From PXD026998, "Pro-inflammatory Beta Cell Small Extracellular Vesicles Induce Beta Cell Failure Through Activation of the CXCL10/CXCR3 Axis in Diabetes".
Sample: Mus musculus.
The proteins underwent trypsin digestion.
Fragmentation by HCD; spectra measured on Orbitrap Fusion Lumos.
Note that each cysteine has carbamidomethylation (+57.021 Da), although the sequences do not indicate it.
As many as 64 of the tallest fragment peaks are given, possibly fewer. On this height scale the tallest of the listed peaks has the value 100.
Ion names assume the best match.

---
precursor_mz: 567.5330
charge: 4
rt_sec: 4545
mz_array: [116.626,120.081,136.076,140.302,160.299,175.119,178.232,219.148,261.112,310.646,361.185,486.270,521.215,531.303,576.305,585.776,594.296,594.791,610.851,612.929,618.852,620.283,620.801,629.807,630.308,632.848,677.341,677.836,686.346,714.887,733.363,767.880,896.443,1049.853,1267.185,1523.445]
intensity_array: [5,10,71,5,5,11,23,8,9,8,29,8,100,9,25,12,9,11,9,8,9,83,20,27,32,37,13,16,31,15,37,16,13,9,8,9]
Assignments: 521.215 y4, 620.283 y5, 136.076 Imm-Y, 733.363 y6, 630.308 b11^2 13C, 686.346 b12^2, 361.185 y3, 629.807 b11^2, 620.801 b11-H2O^2, 767.880 b13^2, 677.836 b12-NH3^2, 896.443 y7, 677.341 b12-H2O^2, 585.776 b10-NH3^2, 175.119 y1, 594.296 b10^2, 261.112 y4^2, 310.646 y5^2
Top hit: [Delta:H(2)C(2)]-QHLCGSHLVEALYLVCGER (very low)
Measured neutral mass: 2266.103 Da